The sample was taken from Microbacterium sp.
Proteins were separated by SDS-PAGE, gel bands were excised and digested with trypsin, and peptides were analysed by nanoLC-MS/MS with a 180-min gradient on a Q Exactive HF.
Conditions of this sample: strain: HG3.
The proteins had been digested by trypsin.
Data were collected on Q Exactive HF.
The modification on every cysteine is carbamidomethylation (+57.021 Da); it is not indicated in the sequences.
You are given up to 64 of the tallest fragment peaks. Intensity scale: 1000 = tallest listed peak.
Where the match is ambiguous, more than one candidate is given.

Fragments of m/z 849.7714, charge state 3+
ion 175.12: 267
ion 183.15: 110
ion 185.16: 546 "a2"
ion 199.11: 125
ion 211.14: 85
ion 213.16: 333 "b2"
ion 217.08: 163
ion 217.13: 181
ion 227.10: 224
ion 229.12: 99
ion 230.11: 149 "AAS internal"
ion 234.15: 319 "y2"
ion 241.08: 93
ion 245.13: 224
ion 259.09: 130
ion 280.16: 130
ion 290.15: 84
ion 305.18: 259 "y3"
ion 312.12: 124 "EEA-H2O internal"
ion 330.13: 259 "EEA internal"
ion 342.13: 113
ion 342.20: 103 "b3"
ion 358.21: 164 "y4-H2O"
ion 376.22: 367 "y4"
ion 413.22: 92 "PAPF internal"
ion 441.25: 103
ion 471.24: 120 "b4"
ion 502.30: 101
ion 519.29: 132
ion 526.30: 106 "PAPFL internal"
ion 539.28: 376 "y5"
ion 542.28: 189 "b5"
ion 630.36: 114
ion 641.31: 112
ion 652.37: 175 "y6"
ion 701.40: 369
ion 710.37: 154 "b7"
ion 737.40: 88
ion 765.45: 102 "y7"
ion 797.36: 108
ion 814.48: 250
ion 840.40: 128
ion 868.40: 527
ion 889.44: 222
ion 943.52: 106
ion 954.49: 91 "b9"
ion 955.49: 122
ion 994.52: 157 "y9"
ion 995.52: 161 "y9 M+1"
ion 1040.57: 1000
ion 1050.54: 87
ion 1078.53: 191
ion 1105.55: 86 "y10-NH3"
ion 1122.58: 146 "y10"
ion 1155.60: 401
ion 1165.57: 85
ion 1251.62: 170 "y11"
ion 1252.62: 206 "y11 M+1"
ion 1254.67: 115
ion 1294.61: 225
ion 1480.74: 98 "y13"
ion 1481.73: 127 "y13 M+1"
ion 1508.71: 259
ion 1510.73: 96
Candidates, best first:
1. LVEEAPAPFLTQEQNDLLYAASK (99%)
Modifications: none | Molecular formula: C115H179N27O38 | Precursor mass error: +0.8 ppm | Intensity explained: 43% | Bonds covered: 16 of 22 | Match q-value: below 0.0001 | Measured neutral mass: 2546.292 Da
Likely co-fragmented peptide: TDRYFNAPLSEVDPEIAQVLDR, charge 3, m/z 850.10; its peaks: y1 175.12, b2 217.08, y2 290.15, y4 502.30, y6 701.40, b6 797.36, y7 814.48, b7 868.40, y8 943.52, y9 1040.57, b9 1078.53, y10 1155.60, b10 1165.57, y11 1254.67, b11 1294.61, b13 1508.71